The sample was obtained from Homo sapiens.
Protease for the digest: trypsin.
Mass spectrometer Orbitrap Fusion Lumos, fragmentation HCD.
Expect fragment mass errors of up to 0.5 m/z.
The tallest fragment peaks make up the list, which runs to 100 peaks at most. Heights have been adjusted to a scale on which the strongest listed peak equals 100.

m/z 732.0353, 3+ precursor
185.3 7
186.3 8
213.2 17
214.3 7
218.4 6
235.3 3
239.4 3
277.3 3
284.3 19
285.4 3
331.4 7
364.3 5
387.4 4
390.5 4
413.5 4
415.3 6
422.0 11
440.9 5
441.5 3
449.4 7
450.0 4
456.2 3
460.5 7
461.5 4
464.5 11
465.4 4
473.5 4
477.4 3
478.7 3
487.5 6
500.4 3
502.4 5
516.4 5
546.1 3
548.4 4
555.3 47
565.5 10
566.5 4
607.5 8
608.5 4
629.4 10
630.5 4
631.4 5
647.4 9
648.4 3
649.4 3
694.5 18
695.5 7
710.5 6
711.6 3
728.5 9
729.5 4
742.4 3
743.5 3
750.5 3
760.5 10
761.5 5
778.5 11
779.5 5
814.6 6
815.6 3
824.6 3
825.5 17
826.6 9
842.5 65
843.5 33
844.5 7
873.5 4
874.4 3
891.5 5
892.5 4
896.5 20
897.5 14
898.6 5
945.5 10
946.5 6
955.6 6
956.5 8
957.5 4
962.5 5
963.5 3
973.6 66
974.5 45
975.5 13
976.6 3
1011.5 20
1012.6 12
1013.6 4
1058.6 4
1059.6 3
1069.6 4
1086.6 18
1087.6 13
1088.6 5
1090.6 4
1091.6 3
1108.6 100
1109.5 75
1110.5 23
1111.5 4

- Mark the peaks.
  [(331.4, "y3"), (607.5, "y5"), (694.5, "y6"), (825.5, "y7"), (896.5, "y8"), (1011.5, "y9"), (1108.6, "y10"), (464.5, "b4"), (565.5, "b5"), (728.5, "b6"), (842.5, "b7"), (422.0, "b7(2+)"), (973.6, "b8"), (1086.6, "b9"), (548.4, "b5-NH3"), (955.6, "b8-H2O"), (956.5, "b8-NH3"), (186.3, "a2"), (945.5, "a8"), (465.4, "b4 isotope"), (566.5, "b5 isotope"), (608.5, "y5 isotope"), (695.5, "y6 isotope"), (729.5, "b6 isotope"), (826.6, "y7 isotope"), (843.5, "b7 isotope"), (897.5, "y8 isotope"), (957.5, "b8-NH3 isotope"), (974.5, "b8 isotope"), (1012.6, "y9 isotope"), (1087.6, "b9 isotope"), (1109.5, "y10 isotope")]

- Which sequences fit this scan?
  NVIHTYNMLPDAMSFELAK
Confidence in the match: 0.90
Other possibilities: n/a

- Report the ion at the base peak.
  m/z 1108.6 represents y10, namely the last 10 residues (PDAMSFELAK), charge 1+.

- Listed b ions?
  b4, b5, b6, b7, b8 and b9.

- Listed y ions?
  y3, y5, y6, y7, y8, y9 and y10.

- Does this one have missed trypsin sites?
  Missed cleavages: none.